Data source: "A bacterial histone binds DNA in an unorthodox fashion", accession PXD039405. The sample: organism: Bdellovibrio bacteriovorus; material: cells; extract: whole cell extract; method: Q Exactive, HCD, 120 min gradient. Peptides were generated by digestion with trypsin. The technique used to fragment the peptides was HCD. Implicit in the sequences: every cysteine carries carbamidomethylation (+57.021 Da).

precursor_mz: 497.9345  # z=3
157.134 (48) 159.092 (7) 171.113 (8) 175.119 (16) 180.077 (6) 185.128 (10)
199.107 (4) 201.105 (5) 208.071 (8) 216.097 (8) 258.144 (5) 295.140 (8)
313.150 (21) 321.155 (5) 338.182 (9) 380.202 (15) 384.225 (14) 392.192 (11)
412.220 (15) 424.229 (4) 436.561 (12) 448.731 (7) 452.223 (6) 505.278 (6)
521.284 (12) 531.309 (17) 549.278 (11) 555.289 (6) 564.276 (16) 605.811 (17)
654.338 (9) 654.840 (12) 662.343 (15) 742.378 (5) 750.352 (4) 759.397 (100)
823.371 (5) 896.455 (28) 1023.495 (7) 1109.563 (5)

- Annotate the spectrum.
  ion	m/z
y6	759.397
a2	157.134
y7	896.455
internal PTN	313.150
y4	531.309
y10++	605.811
y1	175.119
y6++	380.202
internal PTNV	412.220
y5	662.343
y11++ isotope	654.840
y11+++	436.561
internal PTNVH	549.278
b2	185.128
y11++	654.338
internal PTN-H2O	295.140
internal PT-CO	171.113
internal TN	216.097
y7++	448.731
immonium W	159.092
internal TNVH	452.223
y9++	555.289
y9	1109.563
internal PT	199.107

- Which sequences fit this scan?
  AIPTNVHPMGWLR
Confidence: 0.99
Other possibilities: none in contention